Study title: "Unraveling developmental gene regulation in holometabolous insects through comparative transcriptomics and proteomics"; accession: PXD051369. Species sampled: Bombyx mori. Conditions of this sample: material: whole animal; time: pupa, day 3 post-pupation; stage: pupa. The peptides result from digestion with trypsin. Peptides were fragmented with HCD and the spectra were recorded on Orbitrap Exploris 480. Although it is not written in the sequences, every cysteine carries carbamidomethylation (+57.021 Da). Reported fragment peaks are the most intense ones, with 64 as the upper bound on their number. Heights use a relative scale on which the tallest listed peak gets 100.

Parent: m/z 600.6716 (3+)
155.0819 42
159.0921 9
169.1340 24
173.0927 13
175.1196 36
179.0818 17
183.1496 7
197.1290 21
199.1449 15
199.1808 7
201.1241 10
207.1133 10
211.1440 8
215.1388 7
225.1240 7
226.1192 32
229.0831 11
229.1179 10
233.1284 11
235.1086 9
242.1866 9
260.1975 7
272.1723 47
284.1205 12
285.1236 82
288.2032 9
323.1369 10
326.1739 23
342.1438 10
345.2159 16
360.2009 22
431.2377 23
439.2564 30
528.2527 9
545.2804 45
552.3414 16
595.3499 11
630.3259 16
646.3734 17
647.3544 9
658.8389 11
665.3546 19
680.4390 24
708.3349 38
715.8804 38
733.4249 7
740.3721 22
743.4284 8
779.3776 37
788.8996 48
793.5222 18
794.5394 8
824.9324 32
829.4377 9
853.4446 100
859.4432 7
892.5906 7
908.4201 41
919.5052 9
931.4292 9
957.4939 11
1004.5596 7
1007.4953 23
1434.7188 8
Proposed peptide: IKPVELIVEAYNAGQR (prob. 99%)
Formula: C81H134N22O24 | Bond coverage: 9 of 15 | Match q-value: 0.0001 | Taxon: Bombyx mori | Order not fixed by the main ion series: I1-K2, P3-L6, A10-Y11, G14-Q15
Assignments:
155.0819 42 ?
159.0921 9 ?
169.1340 24 ?
173.0927 13 ?
175.1196 36 y1+
179.0818 17 ?
183.1496 7 ?
197.1290 21 ?
199.1449 15 ?
199.1808 7 ?
201.1241 10 ?
207.1133 10 ?
211.1440 8 b4-NH3++
215.1388 7 ?
225.1240 7 ?
226.1192 32 ?
229.0831 11 ?
229.1179 10 ?
233.1284 11 ?
235.1086 9 ?
242.1866 9 b2+
260.1975 7 ?
272.1723 47 ?
284.1205 12 ?
285.1236 82 ?
288.2032 9 ?
323.1369 10 ?
326.1739 23 internal-PVE
342.1438 10 ?
345.2159 16 ?
360.2009 22 y3+
431.2377 23 y4+
439.2564 30 internal-PVEL
528.2527 9 y5-NH3+
545.2804 45 y5+
552.3414 16 internal-PVELI
595.3499 11 ?
630.3259 16 ?
646.3734 17 ?
647.3544 9 ?
658.8389 11 ?
665.3546 19 ?
680.4390 24 b6+
708.3349 38 ?
715.8804 38 ?
733.4249 7 ?
740.3721 22 ?
743.4284 8 ?
779.3776 37 y7+
788.8996 48 ?
793.5222 18 b7+
794.5394 8 ?
824.9324 32 ?
829.4377 9 ?
853.4446 100 ?
859.4432 7 ?
892.5906 7 b8+
908.4201 41 y8+
919.5052 9 ?
931.4292 9 ?
957.4939 11 ?
1004.5596 7 ?
1007.4953 23 y9+
1434.7188 8 ?